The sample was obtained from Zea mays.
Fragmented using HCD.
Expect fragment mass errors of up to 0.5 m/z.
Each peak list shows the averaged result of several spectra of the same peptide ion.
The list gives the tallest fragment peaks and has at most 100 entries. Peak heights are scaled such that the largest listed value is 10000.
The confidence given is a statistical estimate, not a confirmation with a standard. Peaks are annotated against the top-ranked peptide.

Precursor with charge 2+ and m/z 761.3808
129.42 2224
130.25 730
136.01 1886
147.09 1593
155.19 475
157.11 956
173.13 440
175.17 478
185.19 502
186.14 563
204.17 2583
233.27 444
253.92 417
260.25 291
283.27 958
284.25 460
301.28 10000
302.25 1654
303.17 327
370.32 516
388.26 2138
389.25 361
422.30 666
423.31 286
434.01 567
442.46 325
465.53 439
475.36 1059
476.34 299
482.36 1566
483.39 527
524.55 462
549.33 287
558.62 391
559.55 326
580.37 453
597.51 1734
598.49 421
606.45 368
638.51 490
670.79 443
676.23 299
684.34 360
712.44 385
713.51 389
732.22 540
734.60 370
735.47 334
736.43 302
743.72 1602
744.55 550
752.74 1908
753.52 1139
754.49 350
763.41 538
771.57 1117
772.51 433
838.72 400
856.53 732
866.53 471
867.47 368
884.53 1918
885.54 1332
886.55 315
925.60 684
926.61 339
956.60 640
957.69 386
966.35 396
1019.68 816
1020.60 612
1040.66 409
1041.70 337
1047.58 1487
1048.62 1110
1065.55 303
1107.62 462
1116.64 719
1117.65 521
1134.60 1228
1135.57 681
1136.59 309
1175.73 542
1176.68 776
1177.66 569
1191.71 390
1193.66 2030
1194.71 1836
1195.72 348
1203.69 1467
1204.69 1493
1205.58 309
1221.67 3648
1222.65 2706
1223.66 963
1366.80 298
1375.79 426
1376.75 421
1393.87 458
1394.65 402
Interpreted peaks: Imm-Y = 136.01; y1 = 147.09; y2 = 204.17; y3-H2O = 283.27; y3 = 301.28; y4-H2O = 370.32; y4 = 388.26; y4 isotope = 389.25; y5 = 475.36; y5 isotope = 476.34; b4 = 482.36; b4 isotope = 483.39; b5-NH3 = 580.37; b5 = 597.51; b5 isotope = 598.49; y6 = 638.51; b6 = 684.34; parent-H2O²⁺ = 752.74; b7 = 771.57; b7 isotope = 772.51; a8 = 856.53; b8-H2O = 866.53; b8 = 884.53; b8 isotope = 885.54; y9 = 925.60; y9 isotope = 926.61; y10 = 1040.66; y10 isotope = 1041.70; b9 = 1047.58; b9 isotope = 1048.62; b10-H2O = 1116.64; b10 = 1134.60; b10 isotope = 1135.57; a11 = 1193.66; b11-H2O = 1203.69; b11-NH3 = 1204.69; b11-NH3 isotope = 1205.58; b11 = 1221.67; b11 isotope = 1222.65; b13 = 1375.79; b13 isotope = 1376.75
Plausible peptides:
#1 RPLDDSSLYSSPGK (confident)
Share of listed intensity explained: 62%